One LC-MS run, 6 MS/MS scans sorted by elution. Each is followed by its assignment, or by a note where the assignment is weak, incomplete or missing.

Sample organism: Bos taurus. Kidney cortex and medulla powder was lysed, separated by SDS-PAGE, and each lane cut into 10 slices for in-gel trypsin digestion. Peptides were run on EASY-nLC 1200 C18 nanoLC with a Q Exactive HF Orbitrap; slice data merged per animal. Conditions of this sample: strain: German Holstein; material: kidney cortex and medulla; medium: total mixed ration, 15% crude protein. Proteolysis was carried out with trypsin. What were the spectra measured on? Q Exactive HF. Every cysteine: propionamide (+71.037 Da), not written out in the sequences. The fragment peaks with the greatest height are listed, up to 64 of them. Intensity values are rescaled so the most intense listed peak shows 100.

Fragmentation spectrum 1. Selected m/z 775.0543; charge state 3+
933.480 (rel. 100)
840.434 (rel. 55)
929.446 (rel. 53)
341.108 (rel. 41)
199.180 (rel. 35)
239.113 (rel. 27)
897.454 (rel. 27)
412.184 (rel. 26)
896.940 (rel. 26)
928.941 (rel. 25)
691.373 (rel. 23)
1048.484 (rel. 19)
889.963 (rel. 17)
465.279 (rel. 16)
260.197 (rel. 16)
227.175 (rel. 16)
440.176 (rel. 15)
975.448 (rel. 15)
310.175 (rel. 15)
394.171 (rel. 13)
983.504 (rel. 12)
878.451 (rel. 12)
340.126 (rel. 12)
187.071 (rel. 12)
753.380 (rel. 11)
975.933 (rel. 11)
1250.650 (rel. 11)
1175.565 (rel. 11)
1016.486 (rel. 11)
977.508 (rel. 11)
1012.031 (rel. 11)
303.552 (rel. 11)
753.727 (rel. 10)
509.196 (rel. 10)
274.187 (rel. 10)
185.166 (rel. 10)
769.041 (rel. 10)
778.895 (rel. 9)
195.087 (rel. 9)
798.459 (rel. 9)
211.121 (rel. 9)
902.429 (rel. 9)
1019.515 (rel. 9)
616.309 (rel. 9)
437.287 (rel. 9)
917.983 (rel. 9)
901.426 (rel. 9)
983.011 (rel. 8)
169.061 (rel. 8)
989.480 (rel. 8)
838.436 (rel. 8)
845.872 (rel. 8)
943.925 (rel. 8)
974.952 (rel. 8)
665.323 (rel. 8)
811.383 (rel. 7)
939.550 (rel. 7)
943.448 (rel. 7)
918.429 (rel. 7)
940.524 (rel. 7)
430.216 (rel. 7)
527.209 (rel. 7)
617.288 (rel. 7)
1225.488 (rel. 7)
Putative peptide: EGN[+0.9840]GVSVSWRPSVEFPGNLYK
Certainty: 0.65
Alternative assignments: EGNGVSVSWRPSVEFPGNLYK via the M+1 peak [0.25]
Either deamidation, or the instrument picked a heavier isotope.
Species: Bos taurus
Observed mass: 2322.141 Da
Peak identities under the best match:
310.175	y2
691.373	y6
838.436	y7
1250.650	y11
840.434	y14^2
889.963	y15^2
933.480	y16^2
983.011	y17^2
187.071	b2
169.061	b2-18
341.108	b4-18
440.176	b5-18
527.209	b6-18
769.041	p-18^3
430.216	SWR internal

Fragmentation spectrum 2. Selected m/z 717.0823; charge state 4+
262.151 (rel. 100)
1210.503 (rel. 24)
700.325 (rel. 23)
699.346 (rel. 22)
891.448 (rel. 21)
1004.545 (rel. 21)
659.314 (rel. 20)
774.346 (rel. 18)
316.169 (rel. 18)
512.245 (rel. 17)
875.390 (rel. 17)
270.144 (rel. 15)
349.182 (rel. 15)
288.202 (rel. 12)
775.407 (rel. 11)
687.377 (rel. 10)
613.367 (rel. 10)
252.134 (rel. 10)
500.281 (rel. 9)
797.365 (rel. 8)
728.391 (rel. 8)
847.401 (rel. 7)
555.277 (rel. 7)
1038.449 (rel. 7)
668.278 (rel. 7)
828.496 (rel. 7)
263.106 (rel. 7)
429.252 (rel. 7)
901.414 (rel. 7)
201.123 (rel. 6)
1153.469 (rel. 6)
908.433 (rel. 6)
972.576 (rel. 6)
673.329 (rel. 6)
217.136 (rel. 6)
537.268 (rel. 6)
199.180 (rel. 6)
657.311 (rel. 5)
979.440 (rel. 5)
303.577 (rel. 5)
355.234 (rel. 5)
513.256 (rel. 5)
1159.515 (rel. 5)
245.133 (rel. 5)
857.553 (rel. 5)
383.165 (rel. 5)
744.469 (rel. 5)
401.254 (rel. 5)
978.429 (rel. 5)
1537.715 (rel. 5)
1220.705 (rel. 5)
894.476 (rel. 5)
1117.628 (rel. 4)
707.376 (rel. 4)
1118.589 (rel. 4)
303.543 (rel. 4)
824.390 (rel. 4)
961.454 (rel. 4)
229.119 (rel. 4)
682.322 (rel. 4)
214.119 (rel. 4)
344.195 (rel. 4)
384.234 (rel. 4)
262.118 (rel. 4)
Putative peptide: AFTSQASATMYLPATIGDYTDFYSSR via the M+1 peak
Certainty: 0.90
PTMs: none
Monoisotopic mass: 2863.3011 Da
Matched intensity: 44%
Bonds covered: 10 of 25
Species: Bos taurus
Observed mass: 2864.300 Da (M+1 peak)
Peak identities:
262.151	y2
349.182	y3
512.245	y4
659.314	y5
774.346	y6
875.390	y7
1038.449	y8
1153.469	y9
1210.503	y10
1159.515	b11
847.401	b9-18
978.429	b10-18
252.134	PAT-18 internal
270.144	PAT internal
555.277	PATIGD internal
979.440	b10-18 13C

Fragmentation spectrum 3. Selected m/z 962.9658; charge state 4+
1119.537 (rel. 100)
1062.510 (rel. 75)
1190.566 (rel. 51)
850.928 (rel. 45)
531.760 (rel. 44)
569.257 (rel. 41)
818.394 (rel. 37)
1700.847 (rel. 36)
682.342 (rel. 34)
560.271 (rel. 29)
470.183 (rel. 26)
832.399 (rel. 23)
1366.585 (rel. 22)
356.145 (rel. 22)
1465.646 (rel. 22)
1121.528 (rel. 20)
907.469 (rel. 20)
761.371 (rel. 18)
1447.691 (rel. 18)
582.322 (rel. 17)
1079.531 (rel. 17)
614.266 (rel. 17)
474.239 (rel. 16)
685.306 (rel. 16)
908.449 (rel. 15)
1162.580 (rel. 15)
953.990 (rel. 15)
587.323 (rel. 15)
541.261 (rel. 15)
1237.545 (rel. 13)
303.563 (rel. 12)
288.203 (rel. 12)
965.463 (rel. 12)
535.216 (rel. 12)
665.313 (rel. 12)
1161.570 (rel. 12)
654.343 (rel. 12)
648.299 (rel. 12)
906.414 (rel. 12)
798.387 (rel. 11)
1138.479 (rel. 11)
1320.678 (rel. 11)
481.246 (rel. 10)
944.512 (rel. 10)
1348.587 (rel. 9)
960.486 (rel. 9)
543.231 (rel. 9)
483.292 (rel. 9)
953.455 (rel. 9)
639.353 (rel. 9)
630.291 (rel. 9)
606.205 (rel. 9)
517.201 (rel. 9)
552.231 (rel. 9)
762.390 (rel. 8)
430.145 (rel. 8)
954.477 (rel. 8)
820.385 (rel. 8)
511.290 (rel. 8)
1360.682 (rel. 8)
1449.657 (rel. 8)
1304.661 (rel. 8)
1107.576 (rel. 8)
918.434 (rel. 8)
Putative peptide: ASSTGMIIM[+15.9949]DDVEVPEENVLPGVSGLAGPFGCLNNAR via the M+2 peak
Certainty: 0.95
PTMs: oxidation on M9
Monoisotopic mass: 3845.8274 Da
Matched intensity: 63%
Bonds covered: 18 of 36
Species: Bos taurus
Observed mass: 3847.834 Da (M+2 peak)
Peak identities:
474.239	y4
587.323	y5
761.371	y6
818.394	y7
965.463	y8
1062.510	y9
531.760	y9^2
1119.537	y10
560.271	y10^2
1190.566	y11
1360.682	y13
1447.691	y14
1700.847	y17
850.928	y17^2
907.469	y18^2
535.216	b6
648.299	b7
1138.479	b11
1237.545	b12
1366.585	b13
1465.646	b14
517.201	b6-18
630.291	b7-18
1348.587	b13-18
356.145	PEE internal
511.290	PGVSGL internal
569.257	PEENV internal
682.342	PEENVL internal

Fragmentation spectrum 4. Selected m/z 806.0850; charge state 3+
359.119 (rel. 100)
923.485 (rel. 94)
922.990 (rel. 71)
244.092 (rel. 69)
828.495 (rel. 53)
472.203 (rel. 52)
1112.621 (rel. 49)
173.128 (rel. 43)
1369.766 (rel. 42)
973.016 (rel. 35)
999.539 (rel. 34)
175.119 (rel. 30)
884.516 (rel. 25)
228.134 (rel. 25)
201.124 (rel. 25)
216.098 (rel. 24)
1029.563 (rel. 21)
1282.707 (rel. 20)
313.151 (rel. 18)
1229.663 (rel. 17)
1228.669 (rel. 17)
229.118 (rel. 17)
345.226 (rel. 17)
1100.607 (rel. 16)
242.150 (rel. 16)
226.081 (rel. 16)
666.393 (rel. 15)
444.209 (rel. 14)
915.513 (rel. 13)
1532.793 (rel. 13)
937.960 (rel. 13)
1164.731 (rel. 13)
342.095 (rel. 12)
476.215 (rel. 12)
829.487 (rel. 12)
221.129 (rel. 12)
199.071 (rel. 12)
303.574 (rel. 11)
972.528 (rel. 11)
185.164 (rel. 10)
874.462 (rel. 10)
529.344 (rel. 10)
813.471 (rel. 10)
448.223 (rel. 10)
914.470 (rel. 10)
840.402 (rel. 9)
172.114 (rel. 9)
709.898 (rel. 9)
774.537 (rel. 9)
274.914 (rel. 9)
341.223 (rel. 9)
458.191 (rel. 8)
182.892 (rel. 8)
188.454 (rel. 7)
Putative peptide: NEDIVPTNYSGIIDAFHQIIR via the M+1 peak
Certainty: 0.98
PTMs: none
Monoisotopic mass: 2414.2230 Da
Matched intensity: 65%
Bonds covered: 14 of 20
Species: Bos taurus
Observed mass: 2415.233 Da (M+1 peak)
Peak identities:
175.119	y1
529.344	y4
666.393	y5
813.471	y6
884.516	y7
999.539	y8
1112.621	y9
1282.707	y11
1369.766	y12
874.462	y15^2
922.990	y16^2
972.528	y17^2
244.092	b2
359.119	b3
472.203	b4
914.470	y16-17^2
226.081	b2-18
342.095	b3-17
216.098	a2
444.209	a4
201.124	DI-28 internal
229.118	DI internal
242.150	QI internal
313.151	PTN internal
476.215	PTNY internal
923.485	y16^2 13C

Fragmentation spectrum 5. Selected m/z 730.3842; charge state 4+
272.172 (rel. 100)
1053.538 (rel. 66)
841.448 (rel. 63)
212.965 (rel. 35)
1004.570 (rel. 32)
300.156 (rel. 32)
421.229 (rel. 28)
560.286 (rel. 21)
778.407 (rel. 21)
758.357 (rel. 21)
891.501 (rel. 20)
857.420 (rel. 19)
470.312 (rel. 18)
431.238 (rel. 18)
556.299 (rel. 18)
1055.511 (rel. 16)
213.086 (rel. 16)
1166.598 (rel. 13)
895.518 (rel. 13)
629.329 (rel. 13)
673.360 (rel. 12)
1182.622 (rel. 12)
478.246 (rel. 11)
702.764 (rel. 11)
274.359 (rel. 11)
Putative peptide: DALVAQLLAVLSN[+0.9840]DEAQLPDPAIEAQGR
Certainty: 0.50
Alternative assignments: DALVAQLLAVLSNDEAQLPDPAIEAQGR via the M+1 peak [0.25]; DALVAQLLAVLSNDEAQ[+0.9840]LPDPAIEAQGR [0.10]
Either deamidation, or the instrument picked a heavier isotope.
Species: Bos taurus
Observed mass: 2917.508 Da
Peak identities under the best match:
431.238	y4
560.286	y5
673.360	y6
841.448	y8
421.229	y8^2
1053.538	y10
1166.598	y11
300.156	b3
895.518	b9
213.086	PD internal

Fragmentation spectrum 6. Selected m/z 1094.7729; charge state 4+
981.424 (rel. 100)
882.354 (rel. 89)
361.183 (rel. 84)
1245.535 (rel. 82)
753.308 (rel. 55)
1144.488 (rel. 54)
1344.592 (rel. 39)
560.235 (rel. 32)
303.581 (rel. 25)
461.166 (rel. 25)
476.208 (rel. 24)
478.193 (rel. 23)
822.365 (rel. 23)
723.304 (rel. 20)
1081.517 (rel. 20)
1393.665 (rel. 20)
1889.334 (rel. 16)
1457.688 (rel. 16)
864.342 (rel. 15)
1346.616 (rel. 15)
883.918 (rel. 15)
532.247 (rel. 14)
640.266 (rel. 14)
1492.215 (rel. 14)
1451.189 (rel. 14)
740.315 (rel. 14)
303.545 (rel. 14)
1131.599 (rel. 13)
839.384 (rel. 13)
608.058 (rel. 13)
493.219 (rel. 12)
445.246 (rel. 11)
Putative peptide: QEGYVYVLEFYGTNTLEVIHVSENMLVTYVENYDGER via the M+3 peak
Certainty: 0.70
Alternative assignments: QEGYVYVLEFYGTN[+0.9840]TLEVIHVSENMLVTYVENYDGER via the M+2 peak [0.10]; QEGYVYVLEFYGTNTLEVIHVSEN[+0.9840]MLVTYVENYDGER via the M+2 peak [0.10]
Either deamidation, or the instrument picked a heavier isotope.
Observed mass: 4375.062 Da (M+3 peak)
Peak identities under the best match:
361.183	y3
476.208	y4
753.308	y6
882.354	y7
981.424	y8
1144.488	y9
1245.535	y10
1344.592	y11
1457.688	y12
478.193	b4
740.315	b6
839.384	b7
1081.517	b9
864.342	y7-18
461.166	b4-17
560.235	b5-17
723.304	b6-17
822.365	b7-17
445.246	MLVT internal